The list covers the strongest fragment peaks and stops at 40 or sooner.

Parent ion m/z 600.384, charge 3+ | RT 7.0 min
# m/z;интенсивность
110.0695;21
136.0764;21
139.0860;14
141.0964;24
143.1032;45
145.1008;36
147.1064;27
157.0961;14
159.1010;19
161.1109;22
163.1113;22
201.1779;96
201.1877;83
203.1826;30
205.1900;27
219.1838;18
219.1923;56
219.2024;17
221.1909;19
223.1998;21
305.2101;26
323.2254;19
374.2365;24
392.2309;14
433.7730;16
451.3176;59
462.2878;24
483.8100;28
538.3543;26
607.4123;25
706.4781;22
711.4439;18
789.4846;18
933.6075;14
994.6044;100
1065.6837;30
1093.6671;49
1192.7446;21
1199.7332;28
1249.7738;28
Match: [iTRAQ8plex]-K[iTRAQ8plex]EGAVVGVK[iTRAQ8plex] [0.99]
Elemental formula: C60[13C]21H143N20[15N]3O21; Monoisotopic mass: 1798.1444 Da; Share of listed intensity explained: 34%; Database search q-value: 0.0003; From protein: Cysteine proteinase (Ahy_B06g085984, A0A444YW80); Observed mass: 1798.130 Da
Annotated peaks: y1 (451.3176) | y3 (607.4123) | y4 (706.4781) | y7 (933.6075) | b2 2+ (433.7730) | b3 2+ (462.2878) | b4 (994.6044) | b5 (1093.6671) | b6 (1192.7446) | b7 (1249.7738) | a5 (1065.6837) | cleaved tag (305.2101)

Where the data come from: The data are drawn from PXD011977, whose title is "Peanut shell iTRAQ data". The sample was sourced from Arachis hypogaea. The sample: run type: fraction series; material: shell; extract: high-pH reversed-phase peptide fraction; itraq channels: mixed treatment conditions. Protein cleavage by trypsin. Spectra from TripleTOF 5600.